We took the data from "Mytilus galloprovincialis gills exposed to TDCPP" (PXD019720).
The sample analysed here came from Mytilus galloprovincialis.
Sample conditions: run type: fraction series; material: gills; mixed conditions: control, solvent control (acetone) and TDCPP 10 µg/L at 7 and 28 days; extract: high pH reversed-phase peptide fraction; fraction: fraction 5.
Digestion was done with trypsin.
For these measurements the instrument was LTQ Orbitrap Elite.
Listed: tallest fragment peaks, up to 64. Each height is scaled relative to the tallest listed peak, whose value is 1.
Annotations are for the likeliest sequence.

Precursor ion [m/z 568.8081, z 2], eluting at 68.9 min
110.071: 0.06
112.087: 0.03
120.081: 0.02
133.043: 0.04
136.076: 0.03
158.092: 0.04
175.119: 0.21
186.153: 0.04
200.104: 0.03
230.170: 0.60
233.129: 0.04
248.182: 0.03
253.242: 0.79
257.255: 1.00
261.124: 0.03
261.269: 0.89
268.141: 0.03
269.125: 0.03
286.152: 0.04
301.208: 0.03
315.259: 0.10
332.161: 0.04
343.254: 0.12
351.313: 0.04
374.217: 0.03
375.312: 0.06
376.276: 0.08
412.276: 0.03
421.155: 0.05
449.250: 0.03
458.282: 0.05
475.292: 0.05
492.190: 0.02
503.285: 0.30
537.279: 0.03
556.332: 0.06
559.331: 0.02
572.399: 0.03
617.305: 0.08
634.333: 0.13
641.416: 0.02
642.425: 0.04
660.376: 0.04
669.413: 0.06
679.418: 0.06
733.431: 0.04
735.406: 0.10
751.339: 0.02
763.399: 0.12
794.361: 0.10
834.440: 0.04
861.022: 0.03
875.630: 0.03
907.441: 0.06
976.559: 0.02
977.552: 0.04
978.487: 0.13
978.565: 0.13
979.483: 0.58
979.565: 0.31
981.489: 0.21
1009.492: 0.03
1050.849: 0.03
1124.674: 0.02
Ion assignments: Imm-R-NH3 = 112.09; Imm-C(cam) = 133.04; Imm-Y = 136.08; y1-NH3 = 158.09; y1 = 175.12; intact tag = 230.17; y2-NH3 = 286.15; a1 = 315.26; b1 = 343.25; y3 = 374.22; a2 = 475.29; b2 = 503.29; y4 = 537.28; y5-NH3 = 617.31; y5 = 634.33; a4 = 735.41; b4 = 763.40; y6 = 794.36; b5 = 834.44
Assignment: (tmt)-LC(cam)PYAQR
Chance of being right: 0.99
Monoisotopic mass: 1135.6011 Da
Share of listed intensity explained: 29%
Backbone bonds with an ion: 6 of 6
Measured neutral mass: 1135.602 Da